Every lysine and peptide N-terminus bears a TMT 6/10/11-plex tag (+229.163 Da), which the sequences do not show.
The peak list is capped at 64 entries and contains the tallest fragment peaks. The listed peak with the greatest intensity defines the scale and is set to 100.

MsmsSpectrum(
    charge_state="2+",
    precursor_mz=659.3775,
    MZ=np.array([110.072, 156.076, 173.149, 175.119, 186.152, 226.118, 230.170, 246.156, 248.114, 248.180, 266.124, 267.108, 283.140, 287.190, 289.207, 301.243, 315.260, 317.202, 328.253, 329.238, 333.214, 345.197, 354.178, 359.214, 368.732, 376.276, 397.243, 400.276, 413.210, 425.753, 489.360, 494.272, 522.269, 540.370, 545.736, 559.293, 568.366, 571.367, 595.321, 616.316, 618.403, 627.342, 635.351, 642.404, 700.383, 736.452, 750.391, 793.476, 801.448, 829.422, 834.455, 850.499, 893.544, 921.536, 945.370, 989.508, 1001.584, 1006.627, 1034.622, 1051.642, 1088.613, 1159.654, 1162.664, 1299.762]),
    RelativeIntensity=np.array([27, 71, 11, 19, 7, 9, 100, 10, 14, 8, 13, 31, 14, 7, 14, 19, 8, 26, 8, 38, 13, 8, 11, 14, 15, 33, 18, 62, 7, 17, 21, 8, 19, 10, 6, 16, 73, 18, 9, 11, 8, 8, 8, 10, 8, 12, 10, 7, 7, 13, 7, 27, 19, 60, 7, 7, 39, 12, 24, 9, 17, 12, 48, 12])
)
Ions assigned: y1 = 156.08, y8 = 750.39, y11 = 989.51, b1 = 329.24, b2 = 400.28, b4 = 568.37, b6 = 736.45, b7 = 793.48, b8 = 850.50, b9 = 921.54, b10 = 1034.62, y2-H2O = 266.12, y2-NH3 = 267.11, y6-NH3^2+ = 283.14, a1 = 301.24, a4 = 540.37, a9 = 893.54, a10 = 1006.63, internal PAG = 226.12, internal PAGGA = 354.18, immonium H = 110.07, tag ion = 230.17
Sequence: VAPAPAGGALQH - 0.99
Precursor mass error: +0.1 ppm | Intensity explained: 53% | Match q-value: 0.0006 | Cleavage: one end was not made by the enzyme | Residues whose order the peaks leave open: P3-A4, P5-A6

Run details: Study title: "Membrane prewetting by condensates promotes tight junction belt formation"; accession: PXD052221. The biological source of the sample is Canis lupus familiaris. Sample conditions: strain: MDCK-II. Protein cleavage by trypsin. Instrument used: Orbitrap Fusion Lumos.